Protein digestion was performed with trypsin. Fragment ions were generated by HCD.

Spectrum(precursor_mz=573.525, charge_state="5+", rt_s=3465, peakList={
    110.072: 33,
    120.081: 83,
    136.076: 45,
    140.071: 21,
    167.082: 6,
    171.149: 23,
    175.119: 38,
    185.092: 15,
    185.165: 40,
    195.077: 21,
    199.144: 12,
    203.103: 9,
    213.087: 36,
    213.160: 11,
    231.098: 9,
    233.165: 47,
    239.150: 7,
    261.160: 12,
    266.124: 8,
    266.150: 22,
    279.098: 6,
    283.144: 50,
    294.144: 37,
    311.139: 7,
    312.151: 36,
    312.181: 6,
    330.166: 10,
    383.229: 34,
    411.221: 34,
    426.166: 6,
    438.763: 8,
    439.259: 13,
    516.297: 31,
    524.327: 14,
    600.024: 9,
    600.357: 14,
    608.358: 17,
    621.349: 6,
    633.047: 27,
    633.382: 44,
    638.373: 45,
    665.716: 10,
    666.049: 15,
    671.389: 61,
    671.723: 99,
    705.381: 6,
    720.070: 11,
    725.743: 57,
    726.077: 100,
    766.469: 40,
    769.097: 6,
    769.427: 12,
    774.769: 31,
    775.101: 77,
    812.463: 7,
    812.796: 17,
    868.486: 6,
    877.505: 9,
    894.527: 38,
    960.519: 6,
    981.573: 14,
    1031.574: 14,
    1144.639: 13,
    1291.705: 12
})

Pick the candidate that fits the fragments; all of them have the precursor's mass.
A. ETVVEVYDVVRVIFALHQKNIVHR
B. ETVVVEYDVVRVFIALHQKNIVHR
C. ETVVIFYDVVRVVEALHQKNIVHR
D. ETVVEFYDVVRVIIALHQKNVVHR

It is C, ETVVIFYDVVRVVEALHQKNIVHR.

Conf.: 99%
Annotation:
110.072: H immonium
120.081: F immonium
136.076: Y immonium
171.149: int VV-CO
175.119: y1
185.165: int VI-CO
199.144: int VV
203.103: a2
213.087: b2-H2O
213.160: int VI
231.098: b2
233.165: int IF-CO
261.160: int IF
266.124: int HQ
279.098: int YD
283.144: int FY-CO
311.139: int FY
312.181: y2
330.166: b3
411.221: b4-H2O
426.166: int FYD
439.259: y7-NH3^2
516.297: y8^2
524.327: y4
600.024: y15^3
600.357: y15^3 isotope
608.358: y10^2
621.349: y5-NH3
633.047: y16^3
633.382: y16^3 isotope
638.373: y5
671.389: y17^3
671.723: y17^3 isotope
725.743: y18^3
726.077: y18^3 isotope
766.469: y6
774.769: y19^3
775.101: y19^3 isotope
812.463: y20^3
812.796: y20^3 isotope
877.505: y7-NH3
894.527: y7